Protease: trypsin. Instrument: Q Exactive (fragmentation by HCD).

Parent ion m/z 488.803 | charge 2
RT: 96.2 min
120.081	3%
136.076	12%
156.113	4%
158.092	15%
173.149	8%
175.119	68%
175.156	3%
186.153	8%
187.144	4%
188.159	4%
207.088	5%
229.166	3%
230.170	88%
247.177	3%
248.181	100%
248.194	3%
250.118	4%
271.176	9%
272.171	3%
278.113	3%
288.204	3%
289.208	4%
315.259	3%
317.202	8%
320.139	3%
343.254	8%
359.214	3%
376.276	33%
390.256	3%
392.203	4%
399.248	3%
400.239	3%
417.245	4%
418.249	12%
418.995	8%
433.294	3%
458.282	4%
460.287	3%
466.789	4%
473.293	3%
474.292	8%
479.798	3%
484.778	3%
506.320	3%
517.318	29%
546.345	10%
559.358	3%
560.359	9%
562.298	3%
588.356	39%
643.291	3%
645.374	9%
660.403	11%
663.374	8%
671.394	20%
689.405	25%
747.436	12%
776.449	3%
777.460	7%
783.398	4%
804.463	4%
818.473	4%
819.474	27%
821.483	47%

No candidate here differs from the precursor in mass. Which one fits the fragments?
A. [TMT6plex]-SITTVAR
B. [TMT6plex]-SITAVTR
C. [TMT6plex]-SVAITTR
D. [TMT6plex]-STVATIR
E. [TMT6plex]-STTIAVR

D
Tally of matched b and y ions: 3 for A, 3 for B, 3 for C, 10 for D and 5 for E.

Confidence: very high
Interpreted peaks: [(158.092, "y1-NH3"), (175.119, "y1"), (230.170, "tag ion"), (271.176, "y2-NH3"), (288.204, "y2"), (289.208, "a1"), (317.202, "b1"), (390.256, "a2"), (400.239, "b2-H2O"), (418.249, "b2"), (460.287, "y4"), (479.798, "precursor-H2O^2"), (517.318, "b3"), (559.358, "y5"), (560.359, "a4"), (588.356, "b4"), (660.403, "y6"), (671.394, "b5-H2O"), (689.405, "b5")]